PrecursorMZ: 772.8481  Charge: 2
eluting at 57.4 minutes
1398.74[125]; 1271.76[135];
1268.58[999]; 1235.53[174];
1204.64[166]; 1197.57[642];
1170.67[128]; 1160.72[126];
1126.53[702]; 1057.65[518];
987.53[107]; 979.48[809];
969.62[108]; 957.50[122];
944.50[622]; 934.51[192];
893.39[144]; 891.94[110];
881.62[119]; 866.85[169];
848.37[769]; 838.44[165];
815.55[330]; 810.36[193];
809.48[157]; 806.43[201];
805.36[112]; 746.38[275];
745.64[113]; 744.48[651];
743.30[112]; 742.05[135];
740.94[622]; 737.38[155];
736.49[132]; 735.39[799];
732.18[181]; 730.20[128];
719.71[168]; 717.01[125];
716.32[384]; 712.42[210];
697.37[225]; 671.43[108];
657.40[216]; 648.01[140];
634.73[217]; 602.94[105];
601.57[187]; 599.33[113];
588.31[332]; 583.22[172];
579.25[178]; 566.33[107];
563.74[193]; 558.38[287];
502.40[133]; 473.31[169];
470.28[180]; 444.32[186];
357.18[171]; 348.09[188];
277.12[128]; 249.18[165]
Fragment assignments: 473.31 (y3), 588.31 (y4), 735.39 (y5), 848.37 (y6), 979.48 (y7), 1126.53 (y8), 563.74 (y8++), 1197.57 (y9), 599.33 (y9++), 1268.58 (y10), 634.73 (y10++), 716.32 (y11++), 277.12 (b2), 348.09 (b3), 566.33 (b5), 697.37 (b6), 810.36 (b7), 957.50 (b8), 1235.53 (b10), 1398.74 (b11), 249.18 (a2), 736.49 (y5 iso1)
Hits:
1. IYAAM[Oxidation]MIM[Oxidation]DYYK (confidence 99%)
Mods: oxidation on M5 and oxidation on M8 | Calculated monoisotopic mass: 1543.6761 Da | Share of listed intensity explained: 47% | Bond coverage: 11 of 11 | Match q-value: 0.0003 | Precursor neutral mass: 1543.682 Da | Order not shown by the fragments: none

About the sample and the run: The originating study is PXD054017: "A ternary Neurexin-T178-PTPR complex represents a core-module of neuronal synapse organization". Species listed for the study: Mus musculus and Rattus norvegicus. Recorded for this sample: material: brain membrane fraction; treatment: affinity purification with anti-CAC1E; method: Orbitrap Elite, CID top10. Enzymatic digestion was performed using trypsin. Tandem mass spectra were obtained by CID. Fragment tolerance: 0.5 m/z.